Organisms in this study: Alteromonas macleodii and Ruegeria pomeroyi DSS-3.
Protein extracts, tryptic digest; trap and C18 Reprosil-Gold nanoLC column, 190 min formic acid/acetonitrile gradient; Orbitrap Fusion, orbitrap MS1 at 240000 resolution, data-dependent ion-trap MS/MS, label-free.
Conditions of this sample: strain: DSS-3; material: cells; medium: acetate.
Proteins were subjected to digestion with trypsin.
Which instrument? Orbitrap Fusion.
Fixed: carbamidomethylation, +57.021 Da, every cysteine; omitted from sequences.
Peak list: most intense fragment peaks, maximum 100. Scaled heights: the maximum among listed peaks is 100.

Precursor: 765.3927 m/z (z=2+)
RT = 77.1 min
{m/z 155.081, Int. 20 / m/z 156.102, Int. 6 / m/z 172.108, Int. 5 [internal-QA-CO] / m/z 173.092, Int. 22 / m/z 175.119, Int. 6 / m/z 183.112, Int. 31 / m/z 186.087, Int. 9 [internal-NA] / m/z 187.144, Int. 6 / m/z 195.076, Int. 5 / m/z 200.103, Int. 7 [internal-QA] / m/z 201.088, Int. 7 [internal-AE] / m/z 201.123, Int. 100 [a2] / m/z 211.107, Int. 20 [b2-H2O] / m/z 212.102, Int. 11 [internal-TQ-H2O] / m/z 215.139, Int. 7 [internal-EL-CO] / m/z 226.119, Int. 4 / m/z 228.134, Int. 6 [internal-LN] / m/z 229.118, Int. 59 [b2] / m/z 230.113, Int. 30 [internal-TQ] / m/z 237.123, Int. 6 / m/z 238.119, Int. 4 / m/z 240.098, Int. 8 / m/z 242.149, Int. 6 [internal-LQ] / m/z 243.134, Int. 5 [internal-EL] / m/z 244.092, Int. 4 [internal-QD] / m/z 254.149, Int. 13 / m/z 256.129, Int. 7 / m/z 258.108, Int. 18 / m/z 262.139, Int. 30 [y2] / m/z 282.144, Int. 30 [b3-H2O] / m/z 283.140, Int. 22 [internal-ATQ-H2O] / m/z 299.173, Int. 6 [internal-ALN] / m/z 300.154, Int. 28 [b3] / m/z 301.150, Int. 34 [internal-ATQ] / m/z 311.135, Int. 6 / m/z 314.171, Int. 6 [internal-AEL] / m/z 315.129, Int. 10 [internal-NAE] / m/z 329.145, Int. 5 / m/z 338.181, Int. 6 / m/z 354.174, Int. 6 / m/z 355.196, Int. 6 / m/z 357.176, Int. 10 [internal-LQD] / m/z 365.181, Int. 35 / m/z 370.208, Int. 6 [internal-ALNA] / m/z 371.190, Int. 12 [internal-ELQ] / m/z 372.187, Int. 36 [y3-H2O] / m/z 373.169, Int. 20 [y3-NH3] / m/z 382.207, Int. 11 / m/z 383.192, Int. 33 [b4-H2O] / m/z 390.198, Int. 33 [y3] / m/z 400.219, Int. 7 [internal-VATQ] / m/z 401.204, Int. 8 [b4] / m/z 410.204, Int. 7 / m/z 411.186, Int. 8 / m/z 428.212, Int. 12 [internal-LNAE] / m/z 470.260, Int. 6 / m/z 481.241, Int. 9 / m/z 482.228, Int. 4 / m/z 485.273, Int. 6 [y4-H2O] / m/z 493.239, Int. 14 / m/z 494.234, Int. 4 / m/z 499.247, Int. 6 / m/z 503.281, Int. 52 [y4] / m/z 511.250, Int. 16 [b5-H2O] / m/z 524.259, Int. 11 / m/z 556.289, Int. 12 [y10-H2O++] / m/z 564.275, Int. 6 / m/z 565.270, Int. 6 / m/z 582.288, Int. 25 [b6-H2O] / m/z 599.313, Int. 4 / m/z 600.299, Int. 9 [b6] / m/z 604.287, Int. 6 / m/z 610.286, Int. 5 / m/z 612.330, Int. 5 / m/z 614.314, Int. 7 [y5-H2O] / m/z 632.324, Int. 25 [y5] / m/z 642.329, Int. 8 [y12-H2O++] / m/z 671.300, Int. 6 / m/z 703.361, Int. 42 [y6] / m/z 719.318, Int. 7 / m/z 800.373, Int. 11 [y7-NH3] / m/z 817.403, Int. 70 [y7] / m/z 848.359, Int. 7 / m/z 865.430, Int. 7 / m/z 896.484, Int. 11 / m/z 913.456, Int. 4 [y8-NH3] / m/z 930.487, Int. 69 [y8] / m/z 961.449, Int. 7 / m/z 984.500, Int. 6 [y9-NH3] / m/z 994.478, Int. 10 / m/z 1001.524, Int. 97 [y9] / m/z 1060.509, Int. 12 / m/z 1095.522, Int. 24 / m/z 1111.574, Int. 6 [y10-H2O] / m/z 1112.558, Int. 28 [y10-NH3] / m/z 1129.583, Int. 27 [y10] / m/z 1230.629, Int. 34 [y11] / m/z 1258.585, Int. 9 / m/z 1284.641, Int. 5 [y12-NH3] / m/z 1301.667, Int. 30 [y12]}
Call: EVATQALNAELQDK
Reliability: very high
Modifications: none | Molecular formula: C64H108N18O25 | Error: -1.6 ppm | Bonds covered: 11 of 13 | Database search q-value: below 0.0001 | Protein match: NADH-quinone oxidoreductase subunit B (nuoB, Q5LPR4) | Location: 15-28 | Species: Ruegeria pomeroyi | Residues whose order the peaks leave open: E1-V2, D13-K14
Likely interfering peptide: ATTYTENQVWYR/2 at m/z 766.36, with b2 173.09, y1 175.12, y2 338.18, y3 524.26, y6 865.43, y7 994.48, y8 1095.52, y9 1258.59